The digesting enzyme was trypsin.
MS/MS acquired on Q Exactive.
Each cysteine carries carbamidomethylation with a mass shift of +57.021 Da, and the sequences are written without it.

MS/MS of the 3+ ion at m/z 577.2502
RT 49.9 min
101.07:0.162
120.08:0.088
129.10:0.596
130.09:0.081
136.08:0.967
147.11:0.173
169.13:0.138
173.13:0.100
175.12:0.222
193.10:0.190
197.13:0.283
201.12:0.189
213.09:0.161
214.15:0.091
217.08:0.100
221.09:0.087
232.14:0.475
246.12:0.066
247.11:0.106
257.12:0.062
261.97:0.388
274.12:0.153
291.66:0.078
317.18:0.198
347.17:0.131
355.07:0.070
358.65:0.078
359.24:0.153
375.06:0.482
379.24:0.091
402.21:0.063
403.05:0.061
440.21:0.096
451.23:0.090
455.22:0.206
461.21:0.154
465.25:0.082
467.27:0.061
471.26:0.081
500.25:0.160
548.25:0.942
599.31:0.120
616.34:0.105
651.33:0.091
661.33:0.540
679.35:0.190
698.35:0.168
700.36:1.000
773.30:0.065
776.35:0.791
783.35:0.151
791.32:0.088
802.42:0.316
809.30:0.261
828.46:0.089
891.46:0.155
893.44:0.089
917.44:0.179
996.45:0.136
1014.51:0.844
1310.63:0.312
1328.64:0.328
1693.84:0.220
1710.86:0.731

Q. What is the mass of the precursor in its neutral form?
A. It is 1728.729 Da, since (m/z − 1.00728) × 3 gives that value.

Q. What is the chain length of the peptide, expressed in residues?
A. A total of 15 residues.

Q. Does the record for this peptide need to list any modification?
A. Yes, record oxidation on M6.

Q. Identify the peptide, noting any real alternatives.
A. QITDEM[Oxidation]GYDLSNDGR
How sure: near certain

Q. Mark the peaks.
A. {"101.07": "a1", "136.08": "imm Y", "175.12": "y1", "214.15": "a2", "232.14": "y2", "347.17": "y3", "440.21": "b4-18", "461.21": "y4", "548.25": "y5", "661.33": "y6", "776.35": "y7", "791.32": "b7", "996.45": "y9"}